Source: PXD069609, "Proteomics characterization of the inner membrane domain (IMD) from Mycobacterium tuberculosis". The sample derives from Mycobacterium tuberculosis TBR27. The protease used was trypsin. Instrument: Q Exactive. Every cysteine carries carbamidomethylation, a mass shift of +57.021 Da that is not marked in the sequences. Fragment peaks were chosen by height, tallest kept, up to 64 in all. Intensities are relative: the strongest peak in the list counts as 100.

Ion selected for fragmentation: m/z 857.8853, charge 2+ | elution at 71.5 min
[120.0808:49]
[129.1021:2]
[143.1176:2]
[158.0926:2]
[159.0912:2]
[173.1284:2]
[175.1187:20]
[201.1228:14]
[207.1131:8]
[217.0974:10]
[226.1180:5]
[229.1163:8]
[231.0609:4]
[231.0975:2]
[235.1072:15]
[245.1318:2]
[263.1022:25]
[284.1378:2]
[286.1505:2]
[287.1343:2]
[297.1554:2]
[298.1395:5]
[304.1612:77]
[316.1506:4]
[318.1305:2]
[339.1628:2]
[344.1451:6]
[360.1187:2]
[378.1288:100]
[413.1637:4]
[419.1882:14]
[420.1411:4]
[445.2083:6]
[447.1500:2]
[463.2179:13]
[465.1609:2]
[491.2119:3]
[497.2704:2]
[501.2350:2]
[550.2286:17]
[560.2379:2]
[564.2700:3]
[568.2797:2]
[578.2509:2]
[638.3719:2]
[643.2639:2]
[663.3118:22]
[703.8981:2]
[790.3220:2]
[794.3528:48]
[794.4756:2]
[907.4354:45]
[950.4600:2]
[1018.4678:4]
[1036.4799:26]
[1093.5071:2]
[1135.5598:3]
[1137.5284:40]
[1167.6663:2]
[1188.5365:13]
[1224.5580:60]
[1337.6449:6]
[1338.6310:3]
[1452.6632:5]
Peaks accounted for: 175.1187 = y1 +R | 304.1612 = y2 +E | 419.1882 = y3 +D | 550.2286 = y4 +M | 663.3118 = y5 +L | 794.3528 = y6 +M | 907.4354 = y7 +I | 1036.4799 = y8 +E | 1137.5284 = y9 +T | 1224.5580 = y10 +S | 1337.6449 = y11 +L | 1452.6632 = y12 +D | 263.1022 = b2 +FD | 378.1288 = b3 +D | 491.2119 = b4 +L | 578.2509 = b5 +S | 158.0926 = y1-NH3 | 286.1505 = y2-H2O | 287.1343 = y2-NH3 | 1018.4678 = y8-H2O | 360.1187 = b3-H2O | 560.2379 = b5-H2O | 790.3220 = b7-H2O | 235.1072 = a2 | 463.2179 = a4 | 173.1284 = int LS-CO | 201.1228 = int LS | 229.1163 = int DL | 231.0609 = int DD | 231.0975 = int TE | 245.1318 = int IM | 298.1395 = int DLS-H2O | 316.1506 = int DLS | 318.1305 = int STE | 344.1451 = int DDL | 120.0808 = F immonium | 1338.6310 = y11 isotope
Top hit: FDDLSTEIMLMDER
Confidence: firm
Mods: none
Calculated mass: 1713.7590 Da
Precursor error: -1.7 ppm
Share of listed intensity explained: 88%
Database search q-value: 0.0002
Observed mass: 1713.756 Da
Order not fixed by the main ion series: F1-D2